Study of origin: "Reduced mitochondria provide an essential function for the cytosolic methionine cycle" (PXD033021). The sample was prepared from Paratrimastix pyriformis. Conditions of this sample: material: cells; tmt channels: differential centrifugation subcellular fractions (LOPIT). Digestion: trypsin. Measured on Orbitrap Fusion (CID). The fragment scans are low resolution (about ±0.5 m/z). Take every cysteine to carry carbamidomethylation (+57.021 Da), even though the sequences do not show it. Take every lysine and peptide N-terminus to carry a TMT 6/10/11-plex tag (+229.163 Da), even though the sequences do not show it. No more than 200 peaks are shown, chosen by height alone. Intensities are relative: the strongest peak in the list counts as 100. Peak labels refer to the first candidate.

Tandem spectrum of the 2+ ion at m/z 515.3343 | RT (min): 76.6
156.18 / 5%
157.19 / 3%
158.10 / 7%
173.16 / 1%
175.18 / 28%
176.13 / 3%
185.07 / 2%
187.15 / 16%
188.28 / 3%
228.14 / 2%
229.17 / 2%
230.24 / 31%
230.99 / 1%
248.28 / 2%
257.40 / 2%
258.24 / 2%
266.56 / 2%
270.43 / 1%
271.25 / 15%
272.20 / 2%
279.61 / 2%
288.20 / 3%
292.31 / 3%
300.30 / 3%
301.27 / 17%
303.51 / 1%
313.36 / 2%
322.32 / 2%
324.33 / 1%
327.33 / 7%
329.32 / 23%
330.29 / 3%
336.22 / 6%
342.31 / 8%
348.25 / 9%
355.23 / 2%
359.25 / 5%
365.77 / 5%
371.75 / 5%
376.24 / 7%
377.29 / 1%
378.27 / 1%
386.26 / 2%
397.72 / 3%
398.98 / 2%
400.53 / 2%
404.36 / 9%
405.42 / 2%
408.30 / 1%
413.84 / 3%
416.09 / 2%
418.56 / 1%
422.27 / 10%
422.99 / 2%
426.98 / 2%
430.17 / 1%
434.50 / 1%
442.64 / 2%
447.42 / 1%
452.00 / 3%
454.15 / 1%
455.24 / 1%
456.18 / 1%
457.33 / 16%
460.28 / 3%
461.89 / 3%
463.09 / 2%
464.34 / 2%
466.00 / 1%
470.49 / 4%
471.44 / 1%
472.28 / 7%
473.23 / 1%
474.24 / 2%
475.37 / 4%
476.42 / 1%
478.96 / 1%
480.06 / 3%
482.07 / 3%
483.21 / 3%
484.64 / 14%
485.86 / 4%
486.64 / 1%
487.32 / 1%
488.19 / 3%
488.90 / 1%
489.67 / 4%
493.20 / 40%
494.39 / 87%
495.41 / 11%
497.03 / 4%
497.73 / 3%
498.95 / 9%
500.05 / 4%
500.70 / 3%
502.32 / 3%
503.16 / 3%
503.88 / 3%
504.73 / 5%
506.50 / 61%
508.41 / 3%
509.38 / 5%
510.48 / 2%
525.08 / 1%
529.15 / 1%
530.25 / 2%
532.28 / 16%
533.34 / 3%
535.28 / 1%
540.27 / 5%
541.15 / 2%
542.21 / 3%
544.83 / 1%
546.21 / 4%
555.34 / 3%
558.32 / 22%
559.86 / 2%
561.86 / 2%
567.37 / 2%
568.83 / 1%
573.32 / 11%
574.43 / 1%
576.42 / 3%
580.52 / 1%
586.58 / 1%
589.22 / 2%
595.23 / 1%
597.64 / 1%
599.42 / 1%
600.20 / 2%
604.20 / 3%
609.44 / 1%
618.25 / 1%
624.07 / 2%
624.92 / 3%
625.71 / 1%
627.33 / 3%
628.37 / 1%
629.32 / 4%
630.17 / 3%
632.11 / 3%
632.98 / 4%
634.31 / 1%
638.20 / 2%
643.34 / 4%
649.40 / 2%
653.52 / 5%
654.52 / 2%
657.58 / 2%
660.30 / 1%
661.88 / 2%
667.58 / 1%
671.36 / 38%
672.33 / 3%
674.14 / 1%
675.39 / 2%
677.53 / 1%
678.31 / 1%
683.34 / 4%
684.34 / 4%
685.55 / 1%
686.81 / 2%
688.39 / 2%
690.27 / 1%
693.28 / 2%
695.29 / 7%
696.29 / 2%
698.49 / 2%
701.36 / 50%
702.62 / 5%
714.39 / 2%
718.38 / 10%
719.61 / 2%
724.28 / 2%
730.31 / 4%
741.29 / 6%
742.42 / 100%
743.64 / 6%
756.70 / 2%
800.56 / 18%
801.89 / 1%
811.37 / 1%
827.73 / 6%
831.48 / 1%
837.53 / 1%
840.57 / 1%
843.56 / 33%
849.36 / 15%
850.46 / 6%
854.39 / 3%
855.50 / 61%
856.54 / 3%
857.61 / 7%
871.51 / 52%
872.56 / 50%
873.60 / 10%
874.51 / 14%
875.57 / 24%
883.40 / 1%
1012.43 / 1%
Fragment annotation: 175.18 (y1+), 288.20 (y2+), 359.25 (y3+), 472.28 (y4+), 573.32 (y5+), 701.36 (y6+), 329.32 (b1+), 457.33 (b2+), 558.32 (b3+), 671.36 (b4+), 742.42 (b5+), 855.50 (b6+), 555.34 (y5-H2O+), 683.34 (y6-H2O+), 540.27 (b3-H2O+), 301.27 (a1+), 342.31 (y6-H2O++ or y3-NH3+), 506.50 (prec-H2O++), 473.23 (y4+ isotope), 541.15 (b3-H2O+ isotope), 574.43 (y5+ isotope), 672.33 (b4+ isotope), 856.54 (b6+ isotope)
Sequence: VQTLALR, confident, 99%
Calculated mass: 1028.6545 Da
Error: -0.5 ppm
Share of listed intensity explained: 35%
Bond coverage: 6 of 6
Protein match: Uncharacterized protein (PAPYR_3552, A0ABQ8ULW4)
Location: 527-533
Measured neutral mass: 1028.654 Da
Residues the ladder does not order: none